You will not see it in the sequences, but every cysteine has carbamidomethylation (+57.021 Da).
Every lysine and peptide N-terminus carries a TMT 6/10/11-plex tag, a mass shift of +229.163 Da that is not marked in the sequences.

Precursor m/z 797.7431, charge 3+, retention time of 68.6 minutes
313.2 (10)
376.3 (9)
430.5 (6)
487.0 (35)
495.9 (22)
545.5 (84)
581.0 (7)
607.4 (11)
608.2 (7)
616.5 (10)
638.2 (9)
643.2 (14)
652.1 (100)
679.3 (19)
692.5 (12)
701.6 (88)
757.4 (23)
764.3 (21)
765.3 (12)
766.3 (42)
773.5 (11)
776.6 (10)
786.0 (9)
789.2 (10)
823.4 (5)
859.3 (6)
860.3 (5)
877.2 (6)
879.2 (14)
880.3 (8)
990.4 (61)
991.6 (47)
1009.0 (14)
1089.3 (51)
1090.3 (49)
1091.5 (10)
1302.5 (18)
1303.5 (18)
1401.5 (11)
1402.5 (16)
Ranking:
* YSQAPTLPSGAPLDPYGAGSGR - 90%
Mods: only the fixed ones
Error: +0.2 ppm
Cleavages seen: 8 of 21
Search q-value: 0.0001
Protein match: Liprin-alpha-3 (Ppfia3, P60469)
Protein positions: 518-539
Species: Mus musculus
Observed mass: 2390.207 Da
Order taken from the database: Y1-A4, P5-T6, P8-G10, P12-L13, P15-A18, G19-R22
Peak labels:
376.3	y4
495.9	b7²⁺
545.5	y11²⁺
581.0	y12²⁺
652.1	b11²⁺
679.3	b4
701.6	y15²⁺
764.3	y8
765.3	y8 isotope
859.3	b6-H2O
877.2	b6
879.2	y9
880.3	y9 isotope
990.4	b7
991.6	b7 isotope
1009.0	b18²⁺
1089.3	y11
1302.5	b11
1303.5	b11 isotope
1401.5	y15

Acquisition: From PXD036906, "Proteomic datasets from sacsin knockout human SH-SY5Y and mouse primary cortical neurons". The sample analysed here came from Mus musculus. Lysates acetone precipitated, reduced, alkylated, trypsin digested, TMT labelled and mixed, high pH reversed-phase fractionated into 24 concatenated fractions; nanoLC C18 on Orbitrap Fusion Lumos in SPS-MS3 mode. The sample was digested using trypsin. How were the ions fragmented? By CID. Expect fragment mass errors of up to 0.5 m/z.